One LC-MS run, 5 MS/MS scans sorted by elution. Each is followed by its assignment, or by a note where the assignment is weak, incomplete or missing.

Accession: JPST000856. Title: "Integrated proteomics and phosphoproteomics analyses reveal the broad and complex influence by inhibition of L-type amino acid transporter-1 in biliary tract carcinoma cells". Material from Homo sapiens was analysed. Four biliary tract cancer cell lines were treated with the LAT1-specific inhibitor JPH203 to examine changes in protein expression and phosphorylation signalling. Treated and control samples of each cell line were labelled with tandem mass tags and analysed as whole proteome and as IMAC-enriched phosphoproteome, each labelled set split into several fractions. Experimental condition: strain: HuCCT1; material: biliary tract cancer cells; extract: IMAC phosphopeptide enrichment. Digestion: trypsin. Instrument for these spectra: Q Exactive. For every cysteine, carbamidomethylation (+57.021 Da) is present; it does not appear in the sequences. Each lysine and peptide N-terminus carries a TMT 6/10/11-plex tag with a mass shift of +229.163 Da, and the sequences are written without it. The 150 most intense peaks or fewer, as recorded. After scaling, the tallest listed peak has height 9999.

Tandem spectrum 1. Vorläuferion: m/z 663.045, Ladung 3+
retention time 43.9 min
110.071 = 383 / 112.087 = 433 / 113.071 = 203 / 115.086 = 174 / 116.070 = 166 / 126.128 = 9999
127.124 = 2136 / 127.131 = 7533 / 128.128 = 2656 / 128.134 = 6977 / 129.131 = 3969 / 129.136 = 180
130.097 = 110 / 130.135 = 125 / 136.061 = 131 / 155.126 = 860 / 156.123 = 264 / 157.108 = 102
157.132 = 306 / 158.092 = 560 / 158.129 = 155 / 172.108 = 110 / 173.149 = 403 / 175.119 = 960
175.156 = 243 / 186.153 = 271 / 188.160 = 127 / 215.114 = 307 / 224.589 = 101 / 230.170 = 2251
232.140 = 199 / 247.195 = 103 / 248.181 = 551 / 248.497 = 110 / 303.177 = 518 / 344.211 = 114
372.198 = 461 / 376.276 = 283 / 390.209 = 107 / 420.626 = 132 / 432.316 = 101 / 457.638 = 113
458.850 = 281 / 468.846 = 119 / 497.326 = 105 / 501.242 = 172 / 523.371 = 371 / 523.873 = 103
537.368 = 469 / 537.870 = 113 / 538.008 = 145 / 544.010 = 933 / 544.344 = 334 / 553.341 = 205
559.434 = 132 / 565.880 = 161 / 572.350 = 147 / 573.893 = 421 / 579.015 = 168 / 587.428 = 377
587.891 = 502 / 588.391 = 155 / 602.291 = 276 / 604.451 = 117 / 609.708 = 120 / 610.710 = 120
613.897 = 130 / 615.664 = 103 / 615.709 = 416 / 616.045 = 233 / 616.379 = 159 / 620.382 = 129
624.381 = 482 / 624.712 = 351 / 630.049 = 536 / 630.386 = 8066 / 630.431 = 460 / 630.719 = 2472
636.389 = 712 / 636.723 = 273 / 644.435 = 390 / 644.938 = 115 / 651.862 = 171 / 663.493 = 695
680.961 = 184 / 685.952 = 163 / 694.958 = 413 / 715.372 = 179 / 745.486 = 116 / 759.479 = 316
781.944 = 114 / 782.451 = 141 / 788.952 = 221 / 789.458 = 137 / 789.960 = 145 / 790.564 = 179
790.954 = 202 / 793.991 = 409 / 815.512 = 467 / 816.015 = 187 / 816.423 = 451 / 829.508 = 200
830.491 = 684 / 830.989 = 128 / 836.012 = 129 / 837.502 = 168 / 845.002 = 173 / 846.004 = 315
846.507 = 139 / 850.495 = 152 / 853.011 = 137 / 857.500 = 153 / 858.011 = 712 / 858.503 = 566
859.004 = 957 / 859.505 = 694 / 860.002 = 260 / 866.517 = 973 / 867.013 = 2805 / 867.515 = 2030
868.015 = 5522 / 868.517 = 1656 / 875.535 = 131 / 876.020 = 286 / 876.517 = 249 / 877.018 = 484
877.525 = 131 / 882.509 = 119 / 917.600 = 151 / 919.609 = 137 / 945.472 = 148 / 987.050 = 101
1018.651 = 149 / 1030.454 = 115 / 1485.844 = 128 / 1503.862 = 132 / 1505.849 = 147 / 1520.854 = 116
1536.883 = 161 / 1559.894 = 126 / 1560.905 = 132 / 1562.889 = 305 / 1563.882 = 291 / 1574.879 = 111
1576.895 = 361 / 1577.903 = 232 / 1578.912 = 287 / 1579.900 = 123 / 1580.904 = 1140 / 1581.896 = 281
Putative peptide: KKETITES[+79.9663]AGR
Est. probability: 0.99
Modifications: phosphorylation on S8 | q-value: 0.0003 | Measured neutral mass: 1986.113 Da
Annotation: 112.087 immonium R-17, 126.128 reporter ion, 127.124 reporter ion, 127.131 reporter ion, 128.128 reporter ion, 128.134 reporter ion, 129.131 reporter ion, 129.136 reporter ion, 130.135 reporter ion, 157.108 y(1)-18, 158.092 y(1)-17, 175.119 y(1), 215.114 y(2)-17, 230.170 tag ion, 232.140 y(2), 303.177 y(3), 372.198 y(4)-98, 501.242 y(5)-98, 537.368 b(3)^2, 537.870 b(3)^2 M+1, 559.434 a(1), 587.428 b(1), 587.891 b(4)^2, 588.391 b(4)^2 M+1, 602.291 y(6)-98, 630.386 precursor-98^3, 630.719 precursor-98^3 M+1, 644.435 b(5)^2, 644.938 b(5)^2 M+1, 651.862 y(10)-98^2, 685.952 b(6)-18^2, 694.958 b(6)^2, 715.372 y(7)-98, 759.479 b(7)^2, 793.991 b(8)-98^2, 816.423 y(8)-98, 829.508 b(9)-98^2, 858.011 b(10)-98^2, 945.472 y(9)-98

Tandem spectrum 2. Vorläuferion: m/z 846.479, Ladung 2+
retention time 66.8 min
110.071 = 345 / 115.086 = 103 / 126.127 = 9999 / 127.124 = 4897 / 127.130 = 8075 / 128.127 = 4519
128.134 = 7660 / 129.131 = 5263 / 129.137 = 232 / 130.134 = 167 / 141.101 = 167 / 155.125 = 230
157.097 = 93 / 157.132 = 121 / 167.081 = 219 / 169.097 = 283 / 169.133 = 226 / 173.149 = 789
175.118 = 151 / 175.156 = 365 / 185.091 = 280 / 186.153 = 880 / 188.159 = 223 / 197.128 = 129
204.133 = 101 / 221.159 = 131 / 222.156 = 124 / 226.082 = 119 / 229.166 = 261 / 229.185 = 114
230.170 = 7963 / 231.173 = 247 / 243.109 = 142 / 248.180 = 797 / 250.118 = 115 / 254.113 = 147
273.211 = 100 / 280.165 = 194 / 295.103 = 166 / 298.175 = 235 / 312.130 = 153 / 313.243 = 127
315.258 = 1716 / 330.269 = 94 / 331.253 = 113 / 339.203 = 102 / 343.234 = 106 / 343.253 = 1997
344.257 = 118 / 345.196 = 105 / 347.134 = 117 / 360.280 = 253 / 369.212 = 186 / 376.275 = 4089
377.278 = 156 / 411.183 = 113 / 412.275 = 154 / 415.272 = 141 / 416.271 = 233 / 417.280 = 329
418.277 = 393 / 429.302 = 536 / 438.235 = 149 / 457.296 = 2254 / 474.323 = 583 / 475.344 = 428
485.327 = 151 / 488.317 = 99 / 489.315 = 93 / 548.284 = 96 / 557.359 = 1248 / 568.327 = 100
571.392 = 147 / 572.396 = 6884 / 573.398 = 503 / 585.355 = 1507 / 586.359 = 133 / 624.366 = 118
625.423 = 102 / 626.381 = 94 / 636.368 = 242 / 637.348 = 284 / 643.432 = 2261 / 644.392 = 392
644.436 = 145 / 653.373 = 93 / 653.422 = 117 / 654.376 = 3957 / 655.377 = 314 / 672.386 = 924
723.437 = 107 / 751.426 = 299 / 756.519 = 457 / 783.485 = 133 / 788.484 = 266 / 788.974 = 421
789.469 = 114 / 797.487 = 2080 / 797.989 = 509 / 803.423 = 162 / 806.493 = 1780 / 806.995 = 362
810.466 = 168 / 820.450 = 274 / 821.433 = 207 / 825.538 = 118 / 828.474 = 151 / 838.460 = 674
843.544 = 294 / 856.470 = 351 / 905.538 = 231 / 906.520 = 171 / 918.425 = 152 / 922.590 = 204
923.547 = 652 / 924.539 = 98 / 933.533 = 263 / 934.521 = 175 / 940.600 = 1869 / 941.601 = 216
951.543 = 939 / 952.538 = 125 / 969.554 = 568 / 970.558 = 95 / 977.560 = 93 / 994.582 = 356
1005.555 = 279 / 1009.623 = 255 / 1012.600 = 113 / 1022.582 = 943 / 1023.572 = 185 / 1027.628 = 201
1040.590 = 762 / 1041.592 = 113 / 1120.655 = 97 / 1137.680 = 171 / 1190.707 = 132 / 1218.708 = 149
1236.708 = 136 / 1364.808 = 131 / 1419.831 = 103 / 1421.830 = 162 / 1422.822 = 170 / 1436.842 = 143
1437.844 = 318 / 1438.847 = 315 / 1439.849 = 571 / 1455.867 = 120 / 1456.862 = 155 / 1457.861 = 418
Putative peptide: LNQS[+79.9663]PSLAPVK
Est. probability: 0.99
Modifications: phosphorylation on S4 | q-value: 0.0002 | Measured neutral mass: 1690.943 Da
Annotation: 126.127 reporter ion, 127.124 reporter ion, 127.130 reporter ion, 128.127 reporter ion, 128.134 reporter ion, 129.131 reporter ion, 129.137 reporter ion, 130.134 reporter ion, 141.101 internal AP-28, 157.097 internal PS-28, 167.081 internal PS-18, 169.097 internal AP, 169.133 internal PV-28, 185.091 internal PS, 197.128 internal PV, 230.170 tag ion, 231.173 tag ion M+1, 243.109 internal NQ, 280.165 internal PSL-18, 298.175 internal PSL, 315.258 a(1), 343.253 b(1), 344.257 b(1) M+1, 369.212 internal PSLA, 376.275 y(1), 377.278 y(1) M+1, 429.302 a(2), 457.296 b(2), 475.344 y(2), 557.359 a(3), 568.327 b(3)-17, 572.396 y(3), 573.398 y(3) M+1, 585.355 b(3), 586.359 b(3) M+1, 625.423 y(4)-18, 643.432 y(4), 644.436 y(4) M+1, 654.376 b(4)-98, 655.377 b(4)-98 M+1, 751.426 b(5)-98, 756.519 y(5), 797.487 precursor-98^2, 797.989 precursor-98^2 M+1, 825.538 y(6)-18, 838.460 b(6)-98, 843.544 y(6), 918.425 b(6)-18, 922.590 y(7)-18, 940.600 y(7), 941.601 y(7) M+1, 951.543 b(7)-98, 1009.623 y(8)-98, 1022.582 b(8)-98, 1137.680 y(9)-98, 1218.708 b(10)-98

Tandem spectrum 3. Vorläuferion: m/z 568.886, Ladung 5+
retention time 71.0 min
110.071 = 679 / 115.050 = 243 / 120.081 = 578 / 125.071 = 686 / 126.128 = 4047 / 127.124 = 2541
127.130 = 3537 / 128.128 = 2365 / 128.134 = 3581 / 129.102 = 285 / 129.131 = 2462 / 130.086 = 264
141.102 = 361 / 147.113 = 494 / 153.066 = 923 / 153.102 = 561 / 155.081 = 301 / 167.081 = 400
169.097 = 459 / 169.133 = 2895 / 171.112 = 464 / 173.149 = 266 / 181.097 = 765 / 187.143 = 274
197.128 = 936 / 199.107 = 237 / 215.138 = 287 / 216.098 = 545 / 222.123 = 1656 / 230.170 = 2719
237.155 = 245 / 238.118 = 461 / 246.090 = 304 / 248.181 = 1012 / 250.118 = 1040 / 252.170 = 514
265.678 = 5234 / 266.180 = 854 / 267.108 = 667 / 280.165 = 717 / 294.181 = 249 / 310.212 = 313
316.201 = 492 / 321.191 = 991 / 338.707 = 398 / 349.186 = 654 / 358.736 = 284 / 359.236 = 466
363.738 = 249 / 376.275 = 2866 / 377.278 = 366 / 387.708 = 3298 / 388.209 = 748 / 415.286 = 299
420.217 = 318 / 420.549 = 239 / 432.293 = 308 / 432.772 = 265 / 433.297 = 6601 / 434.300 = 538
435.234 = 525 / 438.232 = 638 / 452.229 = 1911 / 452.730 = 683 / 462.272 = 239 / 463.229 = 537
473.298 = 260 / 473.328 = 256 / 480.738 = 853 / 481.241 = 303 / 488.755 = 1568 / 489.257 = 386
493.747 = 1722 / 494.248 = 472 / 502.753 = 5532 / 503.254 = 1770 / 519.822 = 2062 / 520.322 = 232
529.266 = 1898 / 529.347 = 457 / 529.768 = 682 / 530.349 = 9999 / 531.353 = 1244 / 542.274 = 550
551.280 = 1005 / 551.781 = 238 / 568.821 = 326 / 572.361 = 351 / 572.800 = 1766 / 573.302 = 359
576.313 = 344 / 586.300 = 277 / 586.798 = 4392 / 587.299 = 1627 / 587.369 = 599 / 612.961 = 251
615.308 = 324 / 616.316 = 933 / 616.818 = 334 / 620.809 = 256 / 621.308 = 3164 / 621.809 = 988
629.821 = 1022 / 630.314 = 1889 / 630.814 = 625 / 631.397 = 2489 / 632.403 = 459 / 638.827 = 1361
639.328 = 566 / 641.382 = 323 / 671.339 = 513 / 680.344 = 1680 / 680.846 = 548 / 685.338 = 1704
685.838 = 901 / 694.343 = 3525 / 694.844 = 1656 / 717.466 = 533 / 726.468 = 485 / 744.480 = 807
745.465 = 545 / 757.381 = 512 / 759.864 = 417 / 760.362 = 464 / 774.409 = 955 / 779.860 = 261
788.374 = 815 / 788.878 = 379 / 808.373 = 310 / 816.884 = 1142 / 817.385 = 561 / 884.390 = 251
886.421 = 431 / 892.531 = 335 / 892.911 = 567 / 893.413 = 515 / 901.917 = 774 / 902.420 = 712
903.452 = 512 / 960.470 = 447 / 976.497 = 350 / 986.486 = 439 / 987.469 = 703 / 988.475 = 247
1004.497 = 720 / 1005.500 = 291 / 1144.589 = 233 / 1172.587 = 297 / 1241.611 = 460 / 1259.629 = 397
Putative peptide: SRWDETPASQMGGST[+79.9663]PVLTPGK
Est. probability: 0.80
Runners-up: SRWDETPASQMGGS[+79.9663]TPVLTPGK, probability 0.15
Measured neutral mass: 2839.394 Da
Annotation for the leading candidate: 115.050 internal GG, 126.128 reporter ion, 127.124 reporter ion, 127.130 reporter ion, 128.128 reporter ion, 128.134 reporter ion, 129.131 reporter ion, 141.102 internal PA-28, 155.081 internal PG, 169.097 internal PA, 169.133 internal PV-28, 171.112 internal TP-28, 181.097 internal TP-18, 187.143 internal LT-28, 197.128 internal PV, 199.107 internal TP, 215.138 internal LT, 216.098 internal SQ, 230.170 tag ion, 237.155 b(2)^2, 246.090 internal MGG, 265.678 y(3)^2, 266.180 y(3)^2 M+1, 310.212 internal PVL, 316.201 y(4)^2, 321.191 b(3)-18^2, 363.738 y(5)-18^2, 376.275 y(1), 377.278 y(1) M+1, 387.708 b(4)^2, 388.209 b(4)^2 M+1, 415.286 y(2)-18, 433.297 y(2), 434.300 y(2) M+1, 452.229 b(5)^2, 452.730 b(5)^2 M+1, 473.298 b(2), 493.747 b(6)-18^2, 494.248 b(6)-18^2 M+1, 502.753 b(6)^2, 503.254 b(6)^2 M+1, 530.349 y(3), 531.353 y(3) M+1, 542.274 b(7)-18^2, 551.280 b(7)^2, 551.781 b(7)^2 M+1, 586.798 b(8)^2, 587.299 b(8)^2 M+1, 621.308 b(9)-18^2, 621.809 b(9)-18^2 M+1, 630.314 b(9)^2, 630.814 b(9)^2 M+1, 631.397 y(4), 632.403 y(4) M+1, 685.338 b(10)-18^2, 685.838 b(10)-18^2 M+1, 694.343 b(10)^2, 694.844 b(10)^2 M+1, 726.468 y(5)-18, 744.480 y(5), 757.381 b(4)-17, 759.864 b(11)^2, 760.362 b(11)^2 M+1, 774.409 b(4), 779.860 b(12)-17^2, 788.374 b(12)^2, 788.878 b(12)^2 M+1, 808.373 b(13)-17^2, 816.884 b(13)^2, 817.385 b(13)^2 M+1, 886.421 b(5)-17, 901.917 b(15)-98^2, 902.420 b(15)-98^2 M+1, 903.452 b(5), 960.470 y(17)-18^2, 976.497 a(6), 986.486 b(6)-18, 987.469 b(6)-17, 988.475 b(6)-17 M+1, 1004.497 b(6), 1005.500 b(6) M+1, 1144.589 a(8), 1172.587 b(8), 1241.611 b(9)-18, 1259.629 b(9)

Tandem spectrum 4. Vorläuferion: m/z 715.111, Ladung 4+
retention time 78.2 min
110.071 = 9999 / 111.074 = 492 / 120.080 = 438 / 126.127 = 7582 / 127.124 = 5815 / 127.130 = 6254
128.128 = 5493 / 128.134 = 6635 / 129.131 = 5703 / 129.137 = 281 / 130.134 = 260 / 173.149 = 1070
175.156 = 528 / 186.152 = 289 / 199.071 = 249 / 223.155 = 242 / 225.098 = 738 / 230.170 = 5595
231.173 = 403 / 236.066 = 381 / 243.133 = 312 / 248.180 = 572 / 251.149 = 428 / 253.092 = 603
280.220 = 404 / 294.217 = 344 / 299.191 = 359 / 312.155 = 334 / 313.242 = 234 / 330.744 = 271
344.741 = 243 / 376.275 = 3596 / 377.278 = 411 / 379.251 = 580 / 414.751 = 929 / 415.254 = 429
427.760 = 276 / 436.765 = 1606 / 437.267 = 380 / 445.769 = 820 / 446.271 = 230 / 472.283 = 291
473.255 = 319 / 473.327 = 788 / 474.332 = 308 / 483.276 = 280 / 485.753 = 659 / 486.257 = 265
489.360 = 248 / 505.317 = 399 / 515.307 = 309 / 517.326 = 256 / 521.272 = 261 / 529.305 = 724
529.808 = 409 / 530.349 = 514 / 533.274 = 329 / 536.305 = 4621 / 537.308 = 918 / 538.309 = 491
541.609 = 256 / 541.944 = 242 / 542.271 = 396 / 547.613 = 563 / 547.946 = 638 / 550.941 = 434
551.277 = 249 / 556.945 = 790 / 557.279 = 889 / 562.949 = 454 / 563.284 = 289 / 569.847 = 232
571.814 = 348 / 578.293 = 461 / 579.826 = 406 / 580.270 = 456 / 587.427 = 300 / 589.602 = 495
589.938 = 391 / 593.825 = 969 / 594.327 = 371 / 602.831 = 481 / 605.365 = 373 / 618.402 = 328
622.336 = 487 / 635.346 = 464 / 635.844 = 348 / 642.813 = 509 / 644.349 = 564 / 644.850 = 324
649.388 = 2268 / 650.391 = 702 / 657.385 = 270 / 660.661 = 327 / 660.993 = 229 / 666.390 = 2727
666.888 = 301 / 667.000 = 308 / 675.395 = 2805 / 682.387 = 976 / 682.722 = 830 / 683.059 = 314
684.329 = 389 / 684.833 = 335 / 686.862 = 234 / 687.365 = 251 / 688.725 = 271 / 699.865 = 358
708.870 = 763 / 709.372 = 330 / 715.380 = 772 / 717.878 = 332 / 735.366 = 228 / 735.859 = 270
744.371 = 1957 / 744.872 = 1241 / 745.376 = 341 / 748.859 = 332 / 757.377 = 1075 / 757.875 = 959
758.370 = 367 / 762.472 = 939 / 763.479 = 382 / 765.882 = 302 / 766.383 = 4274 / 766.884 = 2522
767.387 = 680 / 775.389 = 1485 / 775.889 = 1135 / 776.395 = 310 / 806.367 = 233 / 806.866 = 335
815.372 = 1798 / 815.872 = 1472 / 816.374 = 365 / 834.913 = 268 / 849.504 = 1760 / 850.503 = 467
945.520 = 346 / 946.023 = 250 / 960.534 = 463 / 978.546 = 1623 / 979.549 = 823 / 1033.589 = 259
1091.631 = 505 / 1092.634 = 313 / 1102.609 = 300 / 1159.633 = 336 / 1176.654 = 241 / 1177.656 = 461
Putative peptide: KTS[+79.9663]DANETEDHLESLICK
Est. probability: 0.85
Runners-up: KT[+79.9663]SDANETEDHLESLICK, probability 0.10
Modifications: phosphorylation on S3 | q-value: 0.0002 | Measured neutral mass: 2856.415 Da
Annotation for the leading candidate: 110.071 immonium H, 111.074 immonium H M+1, 126.127 reporter ion, 127.124 reporter ion, 127.130 reporter ion, 128.128 reporter ion, 128.134 reporter ion, 129.131 reporter ion, 129.137 reporter ion, 130.134 reporter ion, 223.155 internal HL-28, 225.098 internal DH-28, 230.170 tag ion, 231.173 tag ion M+1, 243.133 internal LE, 251.149 internal HL, 253.092 internal DH, 294.217 b(1)^2, 344.741 b(2)^2, 376.275 y(1), 377.278 y(1) M+1, 379.251 b(3)-98^2, 436.765 b(4)-98^2, 437.267 b(4)-98^2 M+1, 472.283 b(5)-98^2, 485.753 b(4)^2, 486.257 b(4)^2 M+1, 521.272 b(5)^2, 529.305 b(6)-98^2, 529.808 b(6)-98^2 M+1, 536.305 y(2), 537.308 y(2) M+1, 538.309 y(2) M+2, 578.293 b(6)^2, 587.427 b(1), 589.602 b(11)^3, 589.938 b(11)^3 M+1, 593.825 b(7)-98^2, 594.327 b(7)-98^2 M+1, 642.813 b(7)^2, 644.349 b(8)-98^2, 644.850 b(8)-98^2 M+1, 649.388 y(3), 650.391 y(3) M+1, 684.329 b(8)-18^2, 684.833 b(8)-18^2 M+1, 708.870 b(9)-98^2, 709.372 b(9)-98^2 M+1, 748.859 b(9)-18^2, 762.472 y(4), 763.479 y(4) M+1, 766.383 b(10)-98^2, 766.884 b(10)-98^2 M+1, 767.387 b(10)-98^2 M+2, 806.367 b(10)-18^2, 806.866 b(10)-17^2, 815.372 b(10)^2, 815.872 b(10)^2 M+1, 816.374 b(10)^2 M+2, 834.913 b(11)-98^2, 849.504 y(5), 850.503 y(5) M+1, 960.534 y(6)-18, 978.546 y(6), 979.549 y(6) M+1, 1091.631 y(7), 1092.634 y(7) M+1

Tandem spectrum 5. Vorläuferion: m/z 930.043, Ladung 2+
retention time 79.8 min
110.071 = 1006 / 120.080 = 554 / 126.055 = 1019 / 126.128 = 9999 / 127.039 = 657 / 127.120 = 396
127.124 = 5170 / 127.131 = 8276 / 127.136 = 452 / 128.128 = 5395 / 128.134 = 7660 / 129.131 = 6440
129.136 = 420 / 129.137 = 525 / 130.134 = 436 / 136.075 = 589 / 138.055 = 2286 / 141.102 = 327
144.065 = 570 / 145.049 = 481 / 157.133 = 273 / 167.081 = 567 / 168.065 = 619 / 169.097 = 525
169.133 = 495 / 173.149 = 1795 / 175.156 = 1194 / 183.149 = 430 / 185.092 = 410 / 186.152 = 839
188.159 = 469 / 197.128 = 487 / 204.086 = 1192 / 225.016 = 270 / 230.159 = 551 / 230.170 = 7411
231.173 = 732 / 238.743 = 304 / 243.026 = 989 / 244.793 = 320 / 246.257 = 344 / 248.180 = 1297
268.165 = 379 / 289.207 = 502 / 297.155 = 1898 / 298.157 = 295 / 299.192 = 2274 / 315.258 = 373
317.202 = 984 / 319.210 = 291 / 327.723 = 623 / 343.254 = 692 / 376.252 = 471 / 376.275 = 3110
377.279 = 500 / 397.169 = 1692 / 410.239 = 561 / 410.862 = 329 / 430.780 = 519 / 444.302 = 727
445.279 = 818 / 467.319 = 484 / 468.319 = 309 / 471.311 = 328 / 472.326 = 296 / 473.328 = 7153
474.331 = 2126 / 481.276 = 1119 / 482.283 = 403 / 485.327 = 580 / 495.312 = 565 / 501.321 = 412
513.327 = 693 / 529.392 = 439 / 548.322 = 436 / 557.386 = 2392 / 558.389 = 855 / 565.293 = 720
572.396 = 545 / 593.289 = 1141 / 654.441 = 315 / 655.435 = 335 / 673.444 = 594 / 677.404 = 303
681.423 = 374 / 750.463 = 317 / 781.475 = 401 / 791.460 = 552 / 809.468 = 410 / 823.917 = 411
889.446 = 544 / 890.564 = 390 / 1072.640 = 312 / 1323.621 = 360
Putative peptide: S[+79.9663]PVPAQIAITVPK
Est. probability: 0.99
Modifications: phosphorylation on S1 | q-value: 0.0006 | Measured neutral mass: 1858.071 Da
Annotation: 126.128 reporter ion, 127.120 reporter ion, 127.124 reporter ion, 127.131 reporter ion, 127.136 reporter ion, 128.128 reporter ion, 128.134 reporter ion, 129.131 reporter ion, 129.136 reporter ion, 129.137 reporter ion, 130.134 reporter ion, 230.170 tag ion, 231.173 tag ion M+1, 268.165 internal VPA, 297.155 internal PAQ, 298.157 internal PAQ M+1, 376.275 y(1), 377.279 y(1) M+1, 397.169 b(1), 410.239 internal PAQI, 473.328 y(2), 474.331 y(2) M+1, 481.276 internal PAQIA, 482.283 internal PAQIA M+1, 495.312 b(3)-98, 565.293 a(3), 572.396 y(3), 593.289 b(3), 655.435 y(4)-18, 673.444 y(4), 791.460 b(6)-98